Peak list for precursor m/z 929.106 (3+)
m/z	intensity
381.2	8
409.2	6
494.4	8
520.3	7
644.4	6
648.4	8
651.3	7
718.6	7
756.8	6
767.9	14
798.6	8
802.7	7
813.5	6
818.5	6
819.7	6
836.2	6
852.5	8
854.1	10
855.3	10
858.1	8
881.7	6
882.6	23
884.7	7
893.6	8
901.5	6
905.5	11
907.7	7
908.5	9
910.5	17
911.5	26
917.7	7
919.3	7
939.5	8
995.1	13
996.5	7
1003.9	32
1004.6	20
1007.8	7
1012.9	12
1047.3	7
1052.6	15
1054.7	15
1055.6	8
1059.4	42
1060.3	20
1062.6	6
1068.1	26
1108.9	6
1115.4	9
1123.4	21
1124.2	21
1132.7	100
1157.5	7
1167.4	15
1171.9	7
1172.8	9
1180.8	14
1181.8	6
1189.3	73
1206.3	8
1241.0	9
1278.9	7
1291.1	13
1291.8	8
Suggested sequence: GFGFIEQENGGDVFVHFSGIASDGYK[Label:13C(6)15N(2)]
Confidence: 99%
Modified residues: a heavy SILAC label on K26 | Chemical formula: C121[13C]6H177N29[15N]2O40 | Monoisotopic mass: 2784.2911 Da | Bond coverage: 17 of 25 | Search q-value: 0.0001 | Observed mass: 2784.296 Da | Residues whose order the peaks leave open: G3-F4, G11-D12, F14-H16, A21-D23, G24-K26
Fragment matches: 648.4: y6, 818.5: y8 +GI, 905.5: y9 +S, 1052.6: y10 +F, 718.6: y13++ +FVH, 767.9: y14++ +V, 854.1: y16++ +GD, 882.6: y17++ +G, 939.5: y18++ +N, 1003.9: y19++ +E, 1068.1: y20++ +Q, 1132.7: y21++ +E, 1189.3: y22++ +I, 1291.1: y24++ +GF, 910.5: y25+++ +F, 409.2: b4, 651.3: b6 +IE, 908.5: b8 +QE, 1012.9: b19++, 1206.3: b23++, 995.1: y19-H2O++, 1062.6: b10-NH3, 494.4: a5, 1059.4: y20-H2O++ or y20-NH3++

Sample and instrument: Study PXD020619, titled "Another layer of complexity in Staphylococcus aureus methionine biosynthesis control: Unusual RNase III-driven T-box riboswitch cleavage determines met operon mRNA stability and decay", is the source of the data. Material from Staphylococcus aureus subsp. aureus str. Newman was analysed. The digest was prepared with trypsin. The peptide ions were fragmented by CID. Fragment m/z values are accurate only to about 0.5.